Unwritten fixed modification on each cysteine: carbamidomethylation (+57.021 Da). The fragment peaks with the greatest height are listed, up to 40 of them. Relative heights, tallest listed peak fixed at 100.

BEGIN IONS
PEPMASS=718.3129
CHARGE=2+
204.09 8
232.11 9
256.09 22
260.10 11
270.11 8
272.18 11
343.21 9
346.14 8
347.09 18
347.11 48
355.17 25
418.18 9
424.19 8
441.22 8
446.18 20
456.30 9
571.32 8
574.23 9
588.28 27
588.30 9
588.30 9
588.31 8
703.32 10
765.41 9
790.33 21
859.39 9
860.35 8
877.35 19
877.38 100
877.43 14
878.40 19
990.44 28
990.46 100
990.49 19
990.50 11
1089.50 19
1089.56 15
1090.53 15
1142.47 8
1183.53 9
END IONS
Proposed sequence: DACVISSDFHER, 99%
PTMs: only the fixed ones
Calculated mass: 1434.6198 Da
Precursor error: -5.9 ppm
Share of listed intensity explained: 46%
Backbone bonds with an ion: 6 of 11
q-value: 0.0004
From protein: Transmembrane 9 superfamily member 2 (TM9SF2, Q99805)
Residues: 192-203
Taxon: Homo sapiens
Ions assigned:
877.38,y7
990.46,y8
347.11,b3
588.28,y4
446.18,b4
703.32,y5
418.18,a4
424.19,y3-NH3
441.22,y3
860.35,y7-NH3

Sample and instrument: The origin of the sample is Homo sapiens. Deep one-shot shotgun proteome profiling of an adult human dermal fibroblast cell line using a two-meter monolithic silica C18 capillary column without prefractionation. Triplicate measurements were merged to build a customised protein database for a project on iPS cells. Digestion of the proteins employed trypsin. Spectrometer: TripleTOF 5600.